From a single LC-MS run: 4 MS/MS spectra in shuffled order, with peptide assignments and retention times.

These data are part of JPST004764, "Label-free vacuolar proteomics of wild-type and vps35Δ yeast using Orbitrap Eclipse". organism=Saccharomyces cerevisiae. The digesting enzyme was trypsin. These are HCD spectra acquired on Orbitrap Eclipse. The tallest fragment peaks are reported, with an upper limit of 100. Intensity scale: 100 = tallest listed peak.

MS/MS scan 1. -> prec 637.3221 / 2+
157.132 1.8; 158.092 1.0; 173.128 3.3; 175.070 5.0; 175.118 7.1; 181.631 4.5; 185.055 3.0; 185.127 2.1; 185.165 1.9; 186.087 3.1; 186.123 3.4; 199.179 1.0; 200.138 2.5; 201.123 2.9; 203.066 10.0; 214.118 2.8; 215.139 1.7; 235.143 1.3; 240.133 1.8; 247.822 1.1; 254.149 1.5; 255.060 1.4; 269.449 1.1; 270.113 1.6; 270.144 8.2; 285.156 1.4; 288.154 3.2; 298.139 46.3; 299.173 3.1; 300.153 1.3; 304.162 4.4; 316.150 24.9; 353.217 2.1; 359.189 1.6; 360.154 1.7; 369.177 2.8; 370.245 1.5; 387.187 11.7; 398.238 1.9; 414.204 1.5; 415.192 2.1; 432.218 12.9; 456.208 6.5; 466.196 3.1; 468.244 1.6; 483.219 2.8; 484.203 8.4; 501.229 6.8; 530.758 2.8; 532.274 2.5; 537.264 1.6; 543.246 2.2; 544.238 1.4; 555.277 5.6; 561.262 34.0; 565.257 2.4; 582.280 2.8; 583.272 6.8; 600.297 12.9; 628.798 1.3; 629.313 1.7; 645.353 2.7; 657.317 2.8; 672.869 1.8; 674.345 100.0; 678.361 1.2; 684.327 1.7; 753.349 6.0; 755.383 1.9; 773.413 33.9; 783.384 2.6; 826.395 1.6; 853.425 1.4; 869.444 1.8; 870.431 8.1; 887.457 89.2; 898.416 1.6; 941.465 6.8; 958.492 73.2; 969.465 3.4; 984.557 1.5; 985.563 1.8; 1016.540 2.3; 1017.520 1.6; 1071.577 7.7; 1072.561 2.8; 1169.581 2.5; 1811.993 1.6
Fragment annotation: 175.118 is y1 +R, 304.162 is y2 +E, 432.218 is y3 +Q, 561.262 is y4 +E, 674.345 is y5 +L, 773.413 is y6 +V, 887.457 is y7 +N, 958.492 is y8 +A, 1071.577 is y9 +L, 203.066 is b2 +DS, 316.150 is b3 +L, 387.187 is b4 +A, 501.229 is b5 +N, 600.297 is b6 +V, 158.092 is y1-NH3, 415.192 is y3-NH3, 543.246 is y4-H2O, 544.238 is y4-NH3, 657.317 is y5-NH3, 869.444 is y7-H2O, 870.431 is y7-NH3, 941.465 is y8-NH3, 185.055 is b2-H2O, 298.139 is b3-H2O, 369.177 is b4-H2O, 483.219 is b5-H2O, 484.203 is b5-NH3, 583.272 is b6-NH3, 175.070 is a2, 288.154 is a3, 359.189 is a4, 157.132 is internal LA-CO, 173.128 is internal SL-CO, 185.127 is internal LA, 186.087 is internal AN, 186.123 is internal NV-CO, 201.123 is internal SL, 214.118 is internal NV, 285.156 is internal ANV, 299.173 is internal LAN, 398.238 is internal LANV
Plausible peptides:
#1 DSLANVLEQER (99%)
RT (min): 40.4

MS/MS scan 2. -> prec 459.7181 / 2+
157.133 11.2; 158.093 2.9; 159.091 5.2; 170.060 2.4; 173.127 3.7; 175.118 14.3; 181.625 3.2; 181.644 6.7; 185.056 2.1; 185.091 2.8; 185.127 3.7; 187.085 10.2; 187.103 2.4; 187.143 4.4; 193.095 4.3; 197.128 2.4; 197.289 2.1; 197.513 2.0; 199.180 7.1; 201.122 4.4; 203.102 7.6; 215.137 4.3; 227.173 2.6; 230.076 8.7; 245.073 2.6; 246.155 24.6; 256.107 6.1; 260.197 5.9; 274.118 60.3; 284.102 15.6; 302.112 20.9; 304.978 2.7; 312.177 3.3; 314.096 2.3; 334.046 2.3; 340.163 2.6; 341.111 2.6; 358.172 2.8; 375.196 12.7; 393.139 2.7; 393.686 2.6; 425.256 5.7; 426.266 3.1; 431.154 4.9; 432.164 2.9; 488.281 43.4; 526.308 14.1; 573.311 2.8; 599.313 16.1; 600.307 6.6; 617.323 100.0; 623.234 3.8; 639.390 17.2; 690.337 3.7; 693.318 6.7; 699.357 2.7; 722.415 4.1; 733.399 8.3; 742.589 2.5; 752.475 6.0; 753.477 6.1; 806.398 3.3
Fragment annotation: 175.118 is y1 +R, 246.155 is y2 +A, 375.196 is y3 +E, 488.281 is y4 +L, 617.323 is y5 +E, 302.112 is b2 +DW, 431.154 is b3 +E, 158.093 is y1-NH3, 358.172 is y3-NH3, 599.313 is y5-H2O, 393.686 is y6-NH3²⁺, 284.102 is b2-H2O, 274.118 is a2, 159.091 is immonium W
Plausible peptides:
#1 DWELEAR (99%)
Another precursor seems to contribute: TEDNYILTLHR (3+, m/z 458.90): 312.177 is y2, 425.256 is y3, 526.308 is y4, 639.390 is y5, 752.475 is y6
RT (min): 31.5

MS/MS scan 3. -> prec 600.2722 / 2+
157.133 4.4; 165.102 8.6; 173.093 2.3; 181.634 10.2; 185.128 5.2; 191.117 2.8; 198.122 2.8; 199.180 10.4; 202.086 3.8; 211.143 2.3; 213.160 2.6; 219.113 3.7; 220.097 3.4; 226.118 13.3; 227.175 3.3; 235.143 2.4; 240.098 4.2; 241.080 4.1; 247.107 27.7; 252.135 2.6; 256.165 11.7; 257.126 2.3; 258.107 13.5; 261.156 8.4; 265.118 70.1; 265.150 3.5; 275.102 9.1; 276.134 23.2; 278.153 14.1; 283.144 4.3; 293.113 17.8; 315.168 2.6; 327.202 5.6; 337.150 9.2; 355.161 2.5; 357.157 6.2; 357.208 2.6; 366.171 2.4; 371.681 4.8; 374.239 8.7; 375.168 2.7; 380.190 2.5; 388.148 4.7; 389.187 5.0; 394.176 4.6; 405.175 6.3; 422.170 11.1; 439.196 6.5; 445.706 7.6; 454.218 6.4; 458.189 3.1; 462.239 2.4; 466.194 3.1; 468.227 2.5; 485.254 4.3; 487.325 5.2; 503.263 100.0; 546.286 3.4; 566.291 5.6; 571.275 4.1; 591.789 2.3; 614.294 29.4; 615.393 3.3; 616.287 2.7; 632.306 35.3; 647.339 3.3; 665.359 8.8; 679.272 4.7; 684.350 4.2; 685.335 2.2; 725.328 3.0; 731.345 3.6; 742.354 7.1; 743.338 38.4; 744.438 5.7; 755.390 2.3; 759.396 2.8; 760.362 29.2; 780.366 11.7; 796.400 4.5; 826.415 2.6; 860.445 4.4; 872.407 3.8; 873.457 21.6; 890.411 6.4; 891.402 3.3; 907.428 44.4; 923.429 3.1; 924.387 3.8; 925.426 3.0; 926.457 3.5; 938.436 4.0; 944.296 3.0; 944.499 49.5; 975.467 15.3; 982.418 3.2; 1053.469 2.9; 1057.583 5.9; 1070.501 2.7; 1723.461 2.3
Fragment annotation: 278.153 is y2 +MK, 503.263 is y4 +PQ, 252.135 is y4²⁺, 632.306 is y5 +E, 760.362 is y6 +Q, 907.428 is y7 +F, 454.218 is y7²⁺, 1070.501 is y8 +Y, 293.113 is b2 +EY, 389.187 is y3-NH3, 485.254 is y4-H2O, 614.294 is y5-H2O, 742.354 is y6-H2O, 743.338 is y6-NH3, 371.681 is y6-H2O²⁺, 890.411 is y7-NH3, 445.706 is y7-NH3²⁺, 1053.469 is y8-NH3, 275.102 is b2-H2O, 422.170 is b3-H2O, 679.272 is b5-H2O, 265.118 is a2, 198.122 is internal PQ-CO, 226.118 is internal PQ, 240.098 is internal QE-H2O, 258.107 is internal QE, 276.134 is internal FQ, 337.150 is internal QEP-H2O, 355.161 is internal QEP, 357.157 is internal PQM, 405.175 is internal FQE, 439.196 is internal YFQ
Plausible peptides:
#1 EYFQEPQMK (99%)
RT (min): 27.7

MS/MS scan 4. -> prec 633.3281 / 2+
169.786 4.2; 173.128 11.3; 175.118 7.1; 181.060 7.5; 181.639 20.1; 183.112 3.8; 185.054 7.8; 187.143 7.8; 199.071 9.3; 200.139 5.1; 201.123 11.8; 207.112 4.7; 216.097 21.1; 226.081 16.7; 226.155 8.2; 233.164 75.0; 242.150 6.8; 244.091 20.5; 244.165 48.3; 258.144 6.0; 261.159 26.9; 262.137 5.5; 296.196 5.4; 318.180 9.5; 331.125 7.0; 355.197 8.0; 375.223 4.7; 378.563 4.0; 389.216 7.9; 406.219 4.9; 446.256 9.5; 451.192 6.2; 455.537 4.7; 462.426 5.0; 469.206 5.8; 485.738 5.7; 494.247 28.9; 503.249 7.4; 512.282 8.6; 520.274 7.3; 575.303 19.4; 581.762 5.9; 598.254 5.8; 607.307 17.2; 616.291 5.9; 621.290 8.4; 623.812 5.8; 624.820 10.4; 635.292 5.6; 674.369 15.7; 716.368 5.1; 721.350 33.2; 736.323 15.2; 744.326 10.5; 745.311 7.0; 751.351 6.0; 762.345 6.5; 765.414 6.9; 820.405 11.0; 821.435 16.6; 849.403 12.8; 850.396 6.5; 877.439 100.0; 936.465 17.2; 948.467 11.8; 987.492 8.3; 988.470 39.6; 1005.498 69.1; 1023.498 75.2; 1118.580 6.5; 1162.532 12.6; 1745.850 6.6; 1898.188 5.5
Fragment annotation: 244.165 is y2 +PK, 520.274 is y4 +FE, 607.307 is y5 +S, 721.350 is y6 +N, 877.439 is y8 +GV, 1005.498 is y9 +Q, 503.249 is y9²⁺, 1118.580 is y10 +L, 261.159 is b2 +FL, 389.216 is b3 +Q, 226.155 is y2-H2O, 355.197 is y3-H2O, 987.492 is y9-H2O, 988.470 is y9-NH3, 494.247 is y9-H2O²⁺, 233.164 is a2, 624.820 is precursor-NH3²⁺, 242.150 is internal LQ
Plausible peptides:
#1 FLQGVNSFEPK (99%)
Another precursor seems to contribute: NESDFVEALDK (2+, m/z 633.79): 244.091 is b2, 262.137 is y2, 331.125 is b3, 375.223 is y3, 446.256 is y4, 575.303 is y5, 674.369 is y6, 821.435 is y7, 936.465 is y8, 1023.498 is y9
RT (min): 37.6